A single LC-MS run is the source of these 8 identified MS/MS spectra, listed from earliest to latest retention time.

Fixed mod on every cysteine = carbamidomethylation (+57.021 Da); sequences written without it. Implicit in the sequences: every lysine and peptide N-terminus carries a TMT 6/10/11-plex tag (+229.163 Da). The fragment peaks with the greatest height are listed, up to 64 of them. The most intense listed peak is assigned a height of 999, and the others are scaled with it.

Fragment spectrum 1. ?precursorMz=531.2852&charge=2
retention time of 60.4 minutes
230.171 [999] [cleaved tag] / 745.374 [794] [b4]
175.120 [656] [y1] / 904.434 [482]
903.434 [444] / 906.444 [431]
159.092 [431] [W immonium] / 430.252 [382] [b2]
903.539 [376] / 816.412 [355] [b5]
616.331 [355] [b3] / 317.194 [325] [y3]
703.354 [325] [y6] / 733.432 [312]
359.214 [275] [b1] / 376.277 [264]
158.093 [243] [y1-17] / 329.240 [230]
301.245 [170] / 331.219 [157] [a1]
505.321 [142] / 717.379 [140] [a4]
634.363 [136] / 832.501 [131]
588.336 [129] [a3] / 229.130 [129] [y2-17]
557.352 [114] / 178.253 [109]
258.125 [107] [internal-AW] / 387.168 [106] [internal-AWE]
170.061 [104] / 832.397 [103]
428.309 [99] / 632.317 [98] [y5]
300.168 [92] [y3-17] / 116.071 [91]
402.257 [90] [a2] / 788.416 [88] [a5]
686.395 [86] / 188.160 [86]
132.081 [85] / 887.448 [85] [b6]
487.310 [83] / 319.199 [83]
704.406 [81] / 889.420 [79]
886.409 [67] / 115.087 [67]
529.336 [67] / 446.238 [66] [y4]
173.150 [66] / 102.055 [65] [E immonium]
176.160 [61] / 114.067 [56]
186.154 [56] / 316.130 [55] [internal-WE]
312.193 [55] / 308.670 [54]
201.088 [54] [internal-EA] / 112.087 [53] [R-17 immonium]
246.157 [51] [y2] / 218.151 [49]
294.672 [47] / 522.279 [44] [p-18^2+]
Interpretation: EAWEAAR, 0.99

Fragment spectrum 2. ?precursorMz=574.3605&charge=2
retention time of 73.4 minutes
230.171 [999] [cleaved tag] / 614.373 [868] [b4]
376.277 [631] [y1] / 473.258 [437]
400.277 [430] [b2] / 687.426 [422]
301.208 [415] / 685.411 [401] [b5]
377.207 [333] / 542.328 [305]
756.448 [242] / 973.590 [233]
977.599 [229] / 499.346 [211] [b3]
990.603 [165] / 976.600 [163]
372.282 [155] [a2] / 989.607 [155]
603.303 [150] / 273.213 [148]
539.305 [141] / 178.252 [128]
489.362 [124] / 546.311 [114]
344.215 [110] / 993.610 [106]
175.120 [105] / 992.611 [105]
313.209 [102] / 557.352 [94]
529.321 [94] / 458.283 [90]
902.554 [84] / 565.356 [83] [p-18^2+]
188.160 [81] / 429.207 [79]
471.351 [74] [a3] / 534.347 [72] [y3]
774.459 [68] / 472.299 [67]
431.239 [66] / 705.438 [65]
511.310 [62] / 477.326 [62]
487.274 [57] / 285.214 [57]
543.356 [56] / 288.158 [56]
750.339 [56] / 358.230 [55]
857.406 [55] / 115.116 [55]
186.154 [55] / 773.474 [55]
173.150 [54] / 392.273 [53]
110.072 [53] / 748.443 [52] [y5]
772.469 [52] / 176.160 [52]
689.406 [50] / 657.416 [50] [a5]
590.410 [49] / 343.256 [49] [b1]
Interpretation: LGVDASK, 0.95

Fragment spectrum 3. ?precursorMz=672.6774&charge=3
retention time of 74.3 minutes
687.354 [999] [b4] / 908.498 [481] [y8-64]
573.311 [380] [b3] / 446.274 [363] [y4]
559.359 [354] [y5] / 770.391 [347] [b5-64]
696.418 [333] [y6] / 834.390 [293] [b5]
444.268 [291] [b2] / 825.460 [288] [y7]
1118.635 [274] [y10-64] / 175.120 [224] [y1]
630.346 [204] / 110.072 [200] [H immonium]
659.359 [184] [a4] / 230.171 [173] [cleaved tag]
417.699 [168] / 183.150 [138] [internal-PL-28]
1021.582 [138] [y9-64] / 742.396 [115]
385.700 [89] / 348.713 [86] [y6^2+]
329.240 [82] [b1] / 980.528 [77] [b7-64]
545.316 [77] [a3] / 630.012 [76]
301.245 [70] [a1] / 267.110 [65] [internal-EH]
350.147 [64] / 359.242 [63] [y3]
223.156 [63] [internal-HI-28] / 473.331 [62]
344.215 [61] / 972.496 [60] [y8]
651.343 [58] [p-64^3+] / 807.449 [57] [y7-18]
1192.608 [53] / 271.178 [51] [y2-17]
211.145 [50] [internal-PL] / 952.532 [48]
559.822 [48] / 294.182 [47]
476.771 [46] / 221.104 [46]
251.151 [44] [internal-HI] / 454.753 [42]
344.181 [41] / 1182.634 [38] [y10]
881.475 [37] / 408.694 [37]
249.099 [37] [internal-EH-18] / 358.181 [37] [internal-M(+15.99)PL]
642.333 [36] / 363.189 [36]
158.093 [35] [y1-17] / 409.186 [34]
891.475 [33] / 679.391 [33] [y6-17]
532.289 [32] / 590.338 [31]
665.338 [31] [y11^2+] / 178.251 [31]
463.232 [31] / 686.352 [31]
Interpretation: VDENM(+15.99)PLM(+15.99)EHISALR, 0.99

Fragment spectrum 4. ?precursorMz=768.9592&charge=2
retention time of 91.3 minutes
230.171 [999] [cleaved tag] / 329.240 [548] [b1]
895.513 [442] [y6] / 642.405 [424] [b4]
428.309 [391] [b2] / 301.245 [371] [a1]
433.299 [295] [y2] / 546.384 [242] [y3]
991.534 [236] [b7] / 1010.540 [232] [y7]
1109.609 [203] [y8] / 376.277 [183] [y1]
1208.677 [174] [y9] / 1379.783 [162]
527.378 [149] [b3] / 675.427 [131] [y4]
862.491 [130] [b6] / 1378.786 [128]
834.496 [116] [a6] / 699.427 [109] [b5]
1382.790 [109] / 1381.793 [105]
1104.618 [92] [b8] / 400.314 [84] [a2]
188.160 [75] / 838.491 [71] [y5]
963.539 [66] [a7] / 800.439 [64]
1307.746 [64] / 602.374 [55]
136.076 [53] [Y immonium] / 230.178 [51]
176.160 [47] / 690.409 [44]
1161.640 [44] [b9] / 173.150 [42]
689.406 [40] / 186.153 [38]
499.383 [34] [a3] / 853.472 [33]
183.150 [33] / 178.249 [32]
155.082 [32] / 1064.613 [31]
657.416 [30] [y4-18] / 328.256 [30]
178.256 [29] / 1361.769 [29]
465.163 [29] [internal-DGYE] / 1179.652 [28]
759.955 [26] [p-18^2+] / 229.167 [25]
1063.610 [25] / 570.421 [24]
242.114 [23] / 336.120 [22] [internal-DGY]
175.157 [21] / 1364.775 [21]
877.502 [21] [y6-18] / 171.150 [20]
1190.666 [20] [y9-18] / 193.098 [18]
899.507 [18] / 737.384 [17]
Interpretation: VVVDGYELGK, 0.99

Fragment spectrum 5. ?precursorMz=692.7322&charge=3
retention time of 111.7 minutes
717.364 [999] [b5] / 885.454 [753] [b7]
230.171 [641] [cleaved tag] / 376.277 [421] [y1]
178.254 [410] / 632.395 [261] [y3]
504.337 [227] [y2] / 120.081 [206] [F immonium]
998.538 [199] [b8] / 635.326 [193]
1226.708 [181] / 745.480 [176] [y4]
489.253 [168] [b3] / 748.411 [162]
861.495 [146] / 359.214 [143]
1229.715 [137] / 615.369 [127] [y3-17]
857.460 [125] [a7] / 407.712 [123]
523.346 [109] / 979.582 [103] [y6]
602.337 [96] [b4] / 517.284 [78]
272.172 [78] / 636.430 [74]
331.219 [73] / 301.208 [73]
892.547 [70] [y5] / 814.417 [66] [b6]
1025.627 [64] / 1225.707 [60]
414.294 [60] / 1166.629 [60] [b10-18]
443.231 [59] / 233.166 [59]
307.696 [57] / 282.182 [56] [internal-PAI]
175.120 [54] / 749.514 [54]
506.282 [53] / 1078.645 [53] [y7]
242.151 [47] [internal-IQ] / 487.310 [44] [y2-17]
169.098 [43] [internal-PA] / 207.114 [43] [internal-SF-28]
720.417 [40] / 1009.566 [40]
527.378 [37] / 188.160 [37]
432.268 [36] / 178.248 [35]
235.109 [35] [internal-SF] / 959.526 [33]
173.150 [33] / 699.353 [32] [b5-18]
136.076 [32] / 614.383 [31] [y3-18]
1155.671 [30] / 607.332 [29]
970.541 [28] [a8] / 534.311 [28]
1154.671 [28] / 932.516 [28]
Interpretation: SGDLDPAIVSFIQQK, 0.99
Probably co-isolated: EFELLFK/2 at m/z 692.42, with b2 506.282, y2 523.346, b3 635.326, y3 636.430, b4 748.411, y4 749.514, b5 861.495, y6 1025.627

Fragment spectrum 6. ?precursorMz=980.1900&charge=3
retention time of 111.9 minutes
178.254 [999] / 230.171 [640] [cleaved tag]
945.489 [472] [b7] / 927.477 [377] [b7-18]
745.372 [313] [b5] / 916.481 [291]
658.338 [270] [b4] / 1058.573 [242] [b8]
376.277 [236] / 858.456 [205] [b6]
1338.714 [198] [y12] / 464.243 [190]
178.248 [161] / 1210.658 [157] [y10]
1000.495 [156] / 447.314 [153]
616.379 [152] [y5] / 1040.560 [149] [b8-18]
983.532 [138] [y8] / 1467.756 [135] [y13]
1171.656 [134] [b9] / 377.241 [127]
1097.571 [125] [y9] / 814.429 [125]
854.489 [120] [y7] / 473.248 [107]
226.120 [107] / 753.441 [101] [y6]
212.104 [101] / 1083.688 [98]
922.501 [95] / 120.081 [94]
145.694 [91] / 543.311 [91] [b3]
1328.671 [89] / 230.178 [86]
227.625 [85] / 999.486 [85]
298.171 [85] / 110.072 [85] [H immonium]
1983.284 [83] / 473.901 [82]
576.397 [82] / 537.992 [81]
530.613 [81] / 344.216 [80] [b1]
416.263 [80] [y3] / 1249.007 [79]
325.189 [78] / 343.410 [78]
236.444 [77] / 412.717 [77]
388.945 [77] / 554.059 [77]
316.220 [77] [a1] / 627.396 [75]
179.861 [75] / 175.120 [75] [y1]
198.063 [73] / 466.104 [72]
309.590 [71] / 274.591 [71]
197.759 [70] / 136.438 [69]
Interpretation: NAQDSISLIQTAEGALNETHSILQR, 0.99

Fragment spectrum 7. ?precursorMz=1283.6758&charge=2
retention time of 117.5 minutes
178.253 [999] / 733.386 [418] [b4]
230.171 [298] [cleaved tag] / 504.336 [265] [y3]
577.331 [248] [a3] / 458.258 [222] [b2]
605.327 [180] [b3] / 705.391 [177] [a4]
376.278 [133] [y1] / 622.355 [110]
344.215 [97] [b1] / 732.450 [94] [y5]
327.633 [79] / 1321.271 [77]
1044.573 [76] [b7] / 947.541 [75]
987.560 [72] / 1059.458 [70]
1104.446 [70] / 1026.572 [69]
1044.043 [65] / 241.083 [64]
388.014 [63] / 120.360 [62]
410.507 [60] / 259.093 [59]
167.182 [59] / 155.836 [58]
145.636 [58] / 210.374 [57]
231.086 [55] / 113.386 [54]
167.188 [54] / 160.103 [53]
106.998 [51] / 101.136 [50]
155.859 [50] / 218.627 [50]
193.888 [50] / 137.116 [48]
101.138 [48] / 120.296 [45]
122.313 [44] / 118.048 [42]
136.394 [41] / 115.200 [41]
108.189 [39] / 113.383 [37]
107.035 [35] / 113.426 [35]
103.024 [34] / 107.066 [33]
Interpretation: NNFQPITWEEAFQEVGAK, 0.90

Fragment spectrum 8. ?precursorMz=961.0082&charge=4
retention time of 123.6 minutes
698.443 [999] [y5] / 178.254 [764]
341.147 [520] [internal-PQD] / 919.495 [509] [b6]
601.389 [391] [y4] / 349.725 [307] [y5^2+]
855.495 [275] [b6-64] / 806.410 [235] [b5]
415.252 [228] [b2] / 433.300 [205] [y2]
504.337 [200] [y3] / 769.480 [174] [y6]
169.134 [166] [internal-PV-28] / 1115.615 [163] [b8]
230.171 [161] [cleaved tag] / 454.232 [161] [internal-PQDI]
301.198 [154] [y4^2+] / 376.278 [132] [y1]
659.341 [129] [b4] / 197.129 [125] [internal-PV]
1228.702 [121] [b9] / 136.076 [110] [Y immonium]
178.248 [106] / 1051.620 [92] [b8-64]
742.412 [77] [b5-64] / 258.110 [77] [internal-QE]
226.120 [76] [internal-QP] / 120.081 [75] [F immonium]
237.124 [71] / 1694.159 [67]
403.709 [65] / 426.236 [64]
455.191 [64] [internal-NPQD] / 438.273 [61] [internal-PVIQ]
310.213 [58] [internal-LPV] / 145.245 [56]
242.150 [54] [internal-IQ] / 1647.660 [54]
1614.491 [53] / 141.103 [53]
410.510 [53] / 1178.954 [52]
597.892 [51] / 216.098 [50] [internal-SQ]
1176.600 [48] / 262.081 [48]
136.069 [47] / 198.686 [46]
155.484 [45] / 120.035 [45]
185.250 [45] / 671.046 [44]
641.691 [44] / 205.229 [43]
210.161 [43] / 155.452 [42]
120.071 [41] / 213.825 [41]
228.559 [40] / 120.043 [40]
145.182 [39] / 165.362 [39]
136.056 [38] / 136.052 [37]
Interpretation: GQPM(+15.99)FLPVIQETLSQYNPQDIYTYAPPAGK, 0.90

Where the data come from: Species: Desulfitobacterium hafniense DCB-2. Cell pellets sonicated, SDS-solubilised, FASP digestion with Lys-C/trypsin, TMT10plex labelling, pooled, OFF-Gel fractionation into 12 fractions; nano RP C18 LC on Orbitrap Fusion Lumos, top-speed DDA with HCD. The sample: strain: DCB-2; material: cells; extract: OFF-Gel peptide fraction; fraction: 02. Protease used: trypsin. The instrument was Orbitrap Fusion Lumos, and the fragmentation method was HCD.